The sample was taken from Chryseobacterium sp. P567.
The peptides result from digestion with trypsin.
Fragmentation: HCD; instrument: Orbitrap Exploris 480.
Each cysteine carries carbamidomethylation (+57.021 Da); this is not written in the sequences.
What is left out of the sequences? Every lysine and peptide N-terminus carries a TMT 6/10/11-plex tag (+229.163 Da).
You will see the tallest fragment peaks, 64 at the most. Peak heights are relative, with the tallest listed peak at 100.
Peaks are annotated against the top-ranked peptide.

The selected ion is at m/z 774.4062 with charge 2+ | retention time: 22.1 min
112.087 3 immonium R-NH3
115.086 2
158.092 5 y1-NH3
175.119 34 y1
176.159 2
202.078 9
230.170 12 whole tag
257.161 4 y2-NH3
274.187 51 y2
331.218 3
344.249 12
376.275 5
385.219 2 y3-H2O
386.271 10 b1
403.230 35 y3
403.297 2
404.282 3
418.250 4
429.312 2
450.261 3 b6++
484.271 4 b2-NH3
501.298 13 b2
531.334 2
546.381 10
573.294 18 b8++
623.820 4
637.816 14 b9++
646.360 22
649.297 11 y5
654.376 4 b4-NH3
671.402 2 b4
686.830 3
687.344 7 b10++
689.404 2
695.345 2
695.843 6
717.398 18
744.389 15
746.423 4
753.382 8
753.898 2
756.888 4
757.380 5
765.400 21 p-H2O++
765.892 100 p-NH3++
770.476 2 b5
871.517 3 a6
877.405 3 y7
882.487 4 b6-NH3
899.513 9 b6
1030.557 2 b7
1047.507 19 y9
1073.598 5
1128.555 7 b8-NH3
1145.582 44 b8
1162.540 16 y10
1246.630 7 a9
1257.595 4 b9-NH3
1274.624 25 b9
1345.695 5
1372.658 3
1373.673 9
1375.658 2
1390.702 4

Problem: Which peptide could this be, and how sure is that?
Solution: RDGIVEMDEVR, confident

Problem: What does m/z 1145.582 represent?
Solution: It is b8 at m/z 1145.582: the first 8 residues (RDGIVEMD), charge 1+.

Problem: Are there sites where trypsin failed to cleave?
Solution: 1, namely after R1.